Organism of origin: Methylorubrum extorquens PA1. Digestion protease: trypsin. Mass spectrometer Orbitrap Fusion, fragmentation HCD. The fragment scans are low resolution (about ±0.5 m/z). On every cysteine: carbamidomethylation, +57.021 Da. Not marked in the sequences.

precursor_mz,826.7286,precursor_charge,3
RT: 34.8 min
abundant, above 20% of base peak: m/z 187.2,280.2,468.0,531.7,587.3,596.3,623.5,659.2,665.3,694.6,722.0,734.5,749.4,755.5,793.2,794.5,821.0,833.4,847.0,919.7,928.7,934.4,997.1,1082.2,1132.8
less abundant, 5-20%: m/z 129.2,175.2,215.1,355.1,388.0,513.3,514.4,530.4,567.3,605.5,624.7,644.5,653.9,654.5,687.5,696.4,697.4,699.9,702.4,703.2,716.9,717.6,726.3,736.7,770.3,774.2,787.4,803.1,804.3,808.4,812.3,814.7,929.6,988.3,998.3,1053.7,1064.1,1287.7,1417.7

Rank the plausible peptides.
TLTGLHYSPAMDEKTHEQTYR
Reliability: 99%

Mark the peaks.
mz,ion
175.2,y(1)
187.2,a(2) or b(4)++
215.1,b(2)
468.0,y(7)++
567.3,y(4)
596.3,y(9)++
623.5,b(6)
644.5,b(12)++
653.9,y(10)++
665.3,y(16)+++
696.4,y(5)
699.9,b(13)-H2O++
722.0,y(18)+++
793.2,y(20)+++
794.5,y(13)-H2O++
814.7,b(15)-H2O++
821.0,p-H2O+++
833.4,y(6)
847.0,y(14)++
928.7,y(15)++
934.4,y(7)
997.1,y(16)++
1053.7,y(17)++
1082.2,y(18)++
1132.8,y(19)++
1287.7,b(12)

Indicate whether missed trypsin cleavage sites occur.
1 altogether: after K14.

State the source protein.
Aa3-type cytochrome c oxidase subunit IV (BK022_05950, A0A1S1P851), residues 6 to 26.

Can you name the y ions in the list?
y1, y4, y5, y6, y7, y9, y10, y14, y15, y16, y17, y18, y19 and y20.

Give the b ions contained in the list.
b2, b6 and b12.